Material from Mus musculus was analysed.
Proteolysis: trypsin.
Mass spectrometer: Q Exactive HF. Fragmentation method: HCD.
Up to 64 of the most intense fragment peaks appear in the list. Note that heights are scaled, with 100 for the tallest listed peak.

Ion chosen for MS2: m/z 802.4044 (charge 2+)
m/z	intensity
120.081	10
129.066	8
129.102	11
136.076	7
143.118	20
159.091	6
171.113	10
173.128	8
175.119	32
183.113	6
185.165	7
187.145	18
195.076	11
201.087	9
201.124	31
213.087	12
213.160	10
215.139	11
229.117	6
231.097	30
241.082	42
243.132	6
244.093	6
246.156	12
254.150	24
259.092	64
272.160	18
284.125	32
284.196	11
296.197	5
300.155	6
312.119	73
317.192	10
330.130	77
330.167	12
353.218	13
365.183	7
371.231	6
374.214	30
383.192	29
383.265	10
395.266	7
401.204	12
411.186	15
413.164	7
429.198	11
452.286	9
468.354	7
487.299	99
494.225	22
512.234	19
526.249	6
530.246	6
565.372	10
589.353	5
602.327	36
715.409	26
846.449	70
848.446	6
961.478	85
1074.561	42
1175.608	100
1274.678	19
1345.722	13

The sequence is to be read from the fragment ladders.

The uncharged mass of the precursor at m/z 802.4044 (2+) is 1602.794 Da.

y-ion ladder, read starting at the C-terminus, from H2O plus a proton (19.018):
y1 175.119: +156.101 = R
y2 246.156: +71.037 = A
y3 317.192: +71.036 = A
y4 374.214: +57.022 = G
y5 487.299: +113.085 = L/I
y6 602.327: +115.028 = D
y7 715.409: +113.082 = L/I
y8 846.449: +131.040 = M
y9 961.478: +115.029 = D
y10 1074.561: +113.083 = L/I
y11 1175.608: +101.047 = T
y12 1274.678: +99.070 = V
y13 1345.722: +71.044 = A
Step from the last y ion to MH+: 258.08 = possibly E + E

b ladder (N-terminus first), start = proton (1.007):
b2 259.092: +258.085 = possibly E + E
b3 330.130: +71.038 = A
b4 429.198: +99.068 = V
b5 530.246: +101.048 = T

Putting the steps together: <gap 258.085>AVTLDMLDLGAAR. This is not a full sequence. L stands for leucine or isoleucine, which have the same mass.

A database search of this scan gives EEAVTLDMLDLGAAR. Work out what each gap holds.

The gap of 258.085 is EE, calculated 258.085.
Its calculated mass is 1602.792 Da, and the precursor gives 1602.794.

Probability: 99%
Assignments:
129.07	GA internal
143.12	AV-CO internal
171.11	AV internal
173.13	VT-CO internal
175.12	y1+
183.11	VT-H2O internal
187.15	TL-CO internal
201.09	EA internal
201.12	VT internal
215.14	TL internal
229.12	LD internal
231.10	a2+
241.08	b2-H2O+
246.16	y2+
254.15	AVT-H2O internal
259.09	b2+
272.16	AVT internal
300.16	EAV internal
312.12	b3-H2O+
317.19	y3+
330.13	b3+
330.17	TLD internal
374.21	y4+
401.20	a4+
411.19	b4-H2O+
429.20	b4+
487.30	y5+
512.23	b5-H2O+
530.25	b5+
602.33	y6+
715.41	y7+
846.45	y8+
961.48	y9+
1074.56	y10+
1175.61	y11+
1274.68	y12+
1345.72	y13+